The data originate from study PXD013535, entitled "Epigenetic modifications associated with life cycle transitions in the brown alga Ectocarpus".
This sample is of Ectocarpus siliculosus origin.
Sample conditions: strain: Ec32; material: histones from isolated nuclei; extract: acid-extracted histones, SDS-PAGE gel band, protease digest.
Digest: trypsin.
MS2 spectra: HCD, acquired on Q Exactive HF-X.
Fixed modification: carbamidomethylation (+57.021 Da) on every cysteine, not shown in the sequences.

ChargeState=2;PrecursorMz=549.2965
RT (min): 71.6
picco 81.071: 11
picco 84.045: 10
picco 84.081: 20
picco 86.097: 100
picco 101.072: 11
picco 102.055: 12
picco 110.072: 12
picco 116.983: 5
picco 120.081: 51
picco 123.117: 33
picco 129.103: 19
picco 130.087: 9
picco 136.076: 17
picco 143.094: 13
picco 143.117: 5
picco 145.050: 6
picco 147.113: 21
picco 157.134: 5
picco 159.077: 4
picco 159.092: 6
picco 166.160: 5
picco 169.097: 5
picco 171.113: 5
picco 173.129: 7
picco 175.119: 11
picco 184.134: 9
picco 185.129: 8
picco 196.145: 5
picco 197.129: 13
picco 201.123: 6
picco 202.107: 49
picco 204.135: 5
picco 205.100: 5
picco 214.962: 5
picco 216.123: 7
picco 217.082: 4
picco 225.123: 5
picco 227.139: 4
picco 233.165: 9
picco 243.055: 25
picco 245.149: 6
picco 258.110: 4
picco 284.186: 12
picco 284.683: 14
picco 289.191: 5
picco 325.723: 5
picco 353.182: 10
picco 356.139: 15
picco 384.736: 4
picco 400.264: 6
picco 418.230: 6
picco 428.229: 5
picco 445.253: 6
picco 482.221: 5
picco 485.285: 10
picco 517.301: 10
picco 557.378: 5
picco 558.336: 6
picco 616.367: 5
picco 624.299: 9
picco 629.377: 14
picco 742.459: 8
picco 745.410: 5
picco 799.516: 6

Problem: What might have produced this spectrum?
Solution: [-17.0265]-QLQEVVEAAK
Certainty: 99%

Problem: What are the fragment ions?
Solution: a1 = 84.045 | imm. K-NH3 = 84.081 | imm. L/I = 86.097 | imm. Q = 101.072 | imm. E = 102.055 | y1-H2O = 129.103 | y1-NH3 = 130.087 | y1 = 147.113 | a2 = 197.129 | y2-NH3 = 201.123 | b2 = 225.123 | y3 = 289.191 | b3 = 353.182 | y4 = 418.230 | y8-H2O^2+ = 428.229 | b4 = 482.221 | y5 = 517.301 | y6 = 616.367 | y7 = 745.410

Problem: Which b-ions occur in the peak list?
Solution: b2, b3 and b4.

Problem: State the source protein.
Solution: peptidylprolyl isomerase (CYN, D8LET7), residues 124 to 133.

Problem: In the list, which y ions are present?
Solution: y1, y3, y4, y5, y6 and y7.